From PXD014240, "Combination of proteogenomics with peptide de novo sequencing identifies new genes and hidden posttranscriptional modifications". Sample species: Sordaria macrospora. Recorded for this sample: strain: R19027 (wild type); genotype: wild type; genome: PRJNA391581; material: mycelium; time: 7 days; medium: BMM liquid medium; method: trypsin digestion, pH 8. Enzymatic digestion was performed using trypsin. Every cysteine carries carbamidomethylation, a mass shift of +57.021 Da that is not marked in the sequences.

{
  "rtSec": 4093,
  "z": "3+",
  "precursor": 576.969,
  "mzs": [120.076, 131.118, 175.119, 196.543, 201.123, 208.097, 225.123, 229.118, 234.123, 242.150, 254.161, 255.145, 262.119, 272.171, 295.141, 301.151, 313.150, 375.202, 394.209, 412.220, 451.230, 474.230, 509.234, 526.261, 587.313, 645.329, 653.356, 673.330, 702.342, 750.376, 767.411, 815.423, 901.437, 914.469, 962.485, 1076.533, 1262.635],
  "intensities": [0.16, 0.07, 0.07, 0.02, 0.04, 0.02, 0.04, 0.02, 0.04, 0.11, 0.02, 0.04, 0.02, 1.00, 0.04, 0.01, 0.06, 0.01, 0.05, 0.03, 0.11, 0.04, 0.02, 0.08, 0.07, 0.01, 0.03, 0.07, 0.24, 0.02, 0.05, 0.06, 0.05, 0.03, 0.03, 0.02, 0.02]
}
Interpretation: LQPQSVNFLDISDPR
Match confidence: 0.99
Close rivals: none
PTMs: none; Formula: C76H121N21O25; Calculated mass: 1727.8842 Da; Intensity explained: 81%; Cleavages seen: 10 of 14; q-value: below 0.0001; From protein: UFD1 protein (SMACR_04187, A0A8S8ZMT4); Residues: 125-139; Protein's organism: Sordaria macrospora; Precursor neutral mass: 1727.885 Da
Ions assigned: 175.119 [y1], 201.123 [int. IS], 225.123 [b2-17], 229.118 [int. LD], 234.123 [int. NF-28], 242.150 [b2], 254.161 [y2-18], 255.145 [y2-17], 262.119 [int. NF], 272.171 [y2], 295.141 [int. PQS-18], 301.151 [int. SVN], 313.150 [int. PQS], 375.202 [int. NFL], 412.220 [int. PQSV], 474.230 [y4], 526.261 [int. PQSVN], 587.313 [y5], 653.356 [b6], 673.330 [int. PQSVNF], 702.342 [y6], 750.376 [b7-17], 767.411 [b7], 815.423 [y7], 914.469 [b8], 962.485 [y8], 1076.533 [y9], 1262.635 [y11]